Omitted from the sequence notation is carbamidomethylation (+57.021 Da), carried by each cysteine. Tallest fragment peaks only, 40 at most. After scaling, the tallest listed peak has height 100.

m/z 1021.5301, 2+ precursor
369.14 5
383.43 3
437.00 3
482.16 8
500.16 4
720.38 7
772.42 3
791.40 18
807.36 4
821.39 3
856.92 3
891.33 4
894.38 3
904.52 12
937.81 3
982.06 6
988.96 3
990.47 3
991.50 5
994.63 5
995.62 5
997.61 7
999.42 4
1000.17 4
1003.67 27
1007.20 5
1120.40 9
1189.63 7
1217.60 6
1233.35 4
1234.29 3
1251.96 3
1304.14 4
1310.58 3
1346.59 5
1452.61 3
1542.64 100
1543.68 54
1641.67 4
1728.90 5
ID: EALSVPVEEAILAEDEISK - 0.90
Chemical formula: C89H148N20O34 | Monoisotopic mass: 2041.0467 Da | Order not fixed by the main ion series: E1-L3, P6-V7, E9-I11, E14-K19
What each peak is: 482.16: b5-H2O, 500.16: b5, 720.38: y6, 791.40: y7, 807.36: b8-H2O, 821.39: y15²⁺, 904.52: y8, 997.61: a10, 999.42: y9-H2O, 1120.40: b11-H2O, 1217.60: y11, 1346.59: y12, 1542.64: y14, 1543.68: y14 13C, 1641.67: y15, 1728.90: y16

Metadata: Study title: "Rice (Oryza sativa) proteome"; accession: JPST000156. Taxon: Oryza sativa. The sample: material: undifferentiated cultured cells; extract: tryptic digest. Digest: trypsin. Data acquired on LTQ Orbitrap. Low-resolution MS/MS; allow 0.5 m/z on fragment masses.